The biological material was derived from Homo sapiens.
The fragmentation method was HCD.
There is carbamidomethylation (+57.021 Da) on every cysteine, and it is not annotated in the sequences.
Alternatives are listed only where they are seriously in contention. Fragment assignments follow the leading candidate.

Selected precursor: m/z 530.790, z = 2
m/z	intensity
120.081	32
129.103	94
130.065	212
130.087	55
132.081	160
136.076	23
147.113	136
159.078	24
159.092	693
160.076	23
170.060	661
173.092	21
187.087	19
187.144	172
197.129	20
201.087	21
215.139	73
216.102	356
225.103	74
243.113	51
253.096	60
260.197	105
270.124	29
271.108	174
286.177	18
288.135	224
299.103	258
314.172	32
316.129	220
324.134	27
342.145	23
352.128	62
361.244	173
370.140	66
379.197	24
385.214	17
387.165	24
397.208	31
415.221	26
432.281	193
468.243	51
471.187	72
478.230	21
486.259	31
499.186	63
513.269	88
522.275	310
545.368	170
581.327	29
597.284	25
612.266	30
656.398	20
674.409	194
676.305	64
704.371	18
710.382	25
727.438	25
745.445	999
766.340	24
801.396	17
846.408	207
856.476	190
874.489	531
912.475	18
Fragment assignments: 129.103 is y1-H2O, 130.087 is y1-NH3, 147.113 is y1, 159.092 is imm. W, 173.092 is internal AT, 187.144 is internal TL-CO, 197.129 is internal TL-H2O, 201.087 is internal EA, 215.139 is internal TL, 260.197 is y2, 286.177 is internal LAT, 288.135 is a2, 314.172 is internal AEL, 316.129 is b2, 361.244 is y3, 387.165 is b3, 415.221 is internal ELAT, 432.281 is y4, 522.275 is prec-NH3^2+, 545.368 is y5, 656.398 is y6-H2O, 674.409 is y6, 727.438 is y7-H2O, 745.445 is y7, 856.476 is y8-H2O, 874.489 is y8
Putative peptide: WEAELATLK
Estimated probability: 0.99
PTMs: none | Formula: C49H77N11O15 | Cleavages seen: 8 of 8 | Source protein: Homer protein homolog 1 (HOMER1, Q86YM7)